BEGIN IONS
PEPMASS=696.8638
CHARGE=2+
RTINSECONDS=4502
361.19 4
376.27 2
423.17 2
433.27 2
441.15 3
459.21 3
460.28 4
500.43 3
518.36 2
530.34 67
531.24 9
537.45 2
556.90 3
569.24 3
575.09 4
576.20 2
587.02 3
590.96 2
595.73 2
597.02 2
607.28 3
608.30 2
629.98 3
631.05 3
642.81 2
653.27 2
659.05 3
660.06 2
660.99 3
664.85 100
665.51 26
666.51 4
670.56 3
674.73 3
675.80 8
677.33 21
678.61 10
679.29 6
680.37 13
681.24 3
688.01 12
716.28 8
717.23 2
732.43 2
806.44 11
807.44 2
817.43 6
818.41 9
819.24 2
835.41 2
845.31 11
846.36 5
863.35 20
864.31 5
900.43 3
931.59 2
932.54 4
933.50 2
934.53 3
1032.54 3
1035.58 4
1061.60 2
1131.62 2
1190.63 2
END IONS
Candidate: EDITQEFPGK(tmt)
Chance of being right: 99%
Next best: none found
Mods: a TMT 6/10/11-plex tag on K10
Monoisotopic mass: 1391.7136 Da
Mass error: -0.4 ppm
Intensity explained: 41%
Bond coverage: 7 of 9
Neutral mass: 1391.713 Da
Order not shown by the fragments: E1-I3
Fragment ions:
376.27,y1
433.27,y2
530.34,y3
677.33,y4
806.44,y5
934.53,y6
1035.58,y7
459.21,b4
716.28,b6
863.35,b7
1131.62,y8-NH3
441.15,b4-H2O
569.24,b5-H2O
845.31,b7-H2O
835.41,a7
688.01,p-H2O^2
531.24,y3 13C
717.23,b6 13C
807.44,y5 13C
864.31,b7 13C

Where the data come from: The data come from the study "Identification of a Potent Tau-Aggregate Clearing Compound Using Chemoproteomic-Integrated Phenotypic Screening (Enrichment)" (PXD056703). This one is from Homo sapiens. Chemoproteomic target identification for a tau-aggregate clearing compound: SH-SY5Y cells were treated with photoaffinity/alkyne probe compounds with or without excess competitor compound, and probe-labelled proteins were enriched and quantified by TMT multiplexing. The study aims to find the protein targets (e.g. ER thioredoxin-domain proteins) that mediate tau aggregate clearance. Sample details: strain: SH-SY5Y; material: cell lysate; extract: streptavidin enrichment of probe-labelled proteins. Protease for the digest: trypsin. Spectra were acquired by CID fragmentation; the instrument was Orbitrap Fusion Lumos. Low-resolution MS/MS; allow 0.5 m/z on fragment masses.